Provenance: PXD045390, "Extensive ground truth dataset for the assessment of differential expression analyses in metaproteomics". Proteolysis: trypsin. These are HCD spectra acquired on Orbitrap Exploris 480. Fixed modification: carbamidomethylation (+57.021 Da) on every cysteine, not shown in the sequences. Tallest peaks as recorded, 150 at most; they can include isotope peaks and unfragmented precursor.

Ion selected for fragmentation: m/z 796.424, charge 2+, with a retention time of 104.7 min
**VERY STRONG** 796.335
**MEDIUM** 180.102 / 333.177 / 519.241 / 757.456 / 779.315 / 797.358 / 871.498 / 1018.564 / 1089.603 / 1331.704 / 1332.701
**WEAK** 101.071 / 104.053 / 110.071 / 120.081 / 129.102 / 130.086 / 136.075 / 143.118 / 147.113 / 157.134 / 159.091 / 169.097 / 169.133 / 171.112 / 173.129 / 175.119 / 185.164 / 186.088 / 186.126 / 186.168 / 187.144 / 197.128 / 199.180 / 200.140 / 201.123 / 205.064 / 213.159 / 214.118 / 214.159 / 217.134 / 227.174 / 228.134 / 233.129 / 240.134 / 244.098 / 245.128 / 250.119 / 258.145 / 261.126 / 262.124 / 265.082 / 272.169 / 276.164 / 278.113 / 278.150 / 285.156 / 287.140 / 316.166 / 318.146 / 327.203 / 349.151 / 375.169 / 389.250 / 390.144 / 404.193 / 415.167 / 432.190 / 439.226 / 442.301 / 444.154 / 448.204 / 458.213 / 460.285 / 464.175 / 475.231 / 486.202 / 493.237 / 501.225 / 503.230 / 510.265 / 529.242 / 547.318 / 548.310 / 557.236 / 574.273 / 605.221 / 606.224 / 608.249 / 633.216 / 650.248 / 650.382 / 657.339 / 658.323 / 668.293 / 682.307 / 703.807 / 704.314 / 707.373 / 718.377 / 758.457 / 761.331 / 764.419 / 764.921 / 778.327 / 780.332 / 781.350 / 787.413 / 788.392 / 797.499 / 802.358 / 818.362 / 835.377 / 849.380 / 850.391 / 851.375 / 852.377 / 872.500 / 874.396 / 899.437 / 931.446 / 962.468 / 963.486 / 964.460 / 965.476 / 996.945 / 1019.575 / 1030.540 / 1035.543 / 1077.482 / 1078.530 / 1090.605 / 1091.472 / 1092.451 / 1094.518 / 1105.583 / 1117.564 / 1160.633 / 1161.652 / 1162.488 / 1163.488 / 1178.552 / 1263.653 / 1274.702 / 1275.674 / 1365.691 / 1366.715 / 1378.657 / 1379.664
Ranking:
- LM[Oxidation]GNAAFNPISALTR | 90%
Modifications: oxidation on M2 | Molecular formula: C69H114N20O21S | Cleavages seen: 12 of 14 | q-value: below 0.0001 | Residues whose order the peaks leave open: L1-M2, P9-I10
Matched peaks: 757.456 y7, 1331.704 y13, 1018.564 y9, 871.498 y8, 1089.603 y10, 1332.701 y13 iso1, 261.126 b2, 1019.575 y9 iso1, 1160.633 y11, 758.457 y7 iso1, 120.081 imm. F, 547.318 y5, 233.129 a2, 1090.605 y10 iso1, 175.119 y1, 872.500 y8 iso1, 503.230 b5, 197.128 b2-CH4SO, 704.314 b7-NH3, 432.190 b4, 486.202 b5-NH3, 390.144 int(M[Oxidation]GNA), 276.164 y2, 104.053 imm. M, 389.250 y3, 439.226 b5-CH4SO, 475.231 a5, 318.146 b3, 460.285 y4, 835.377 b8, 764.921 prec-CH4SO++ iso1, 510.265 b6-CH4SO, 657.339 b7-CH4SO, 415.167 b4-NH3, 557.236 b6-NH3, 787.413 prec-H2O++, 404.193 a4, 764.419 prec-CH4SO++